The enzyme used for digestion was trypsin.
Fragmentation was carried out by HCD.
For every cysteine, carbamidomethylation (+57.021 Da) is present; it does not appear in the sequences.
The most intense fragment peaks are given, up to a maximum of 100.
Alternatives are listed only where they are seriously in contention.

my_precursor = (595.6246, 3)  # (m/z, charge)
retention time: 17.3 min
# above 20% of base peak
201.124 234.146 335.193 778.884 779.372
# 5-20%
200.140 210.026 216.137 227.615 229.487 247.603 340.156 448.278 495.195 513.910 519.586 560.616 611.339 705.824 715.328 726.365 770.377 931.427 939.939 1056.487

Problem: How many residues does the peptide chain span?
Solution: Length: 15 residues.

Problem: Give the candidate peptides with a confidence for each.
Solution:
1) DIKEDKDTNDYITSK (0.99)

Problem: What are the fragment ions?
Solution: 201.124 -> a2+ | 335.193 -> y3+ | 234.146 -> y2+ | 778.884 -> y13++ | 611.339 -> y5+ | 726.365 -> y6+ | 519.586 -> y13+++ | 705.824 -> y12-H2O++ | 216.137 -> y2-H2O+ | 448.278 -> y4+ | 1056.487 -> y9+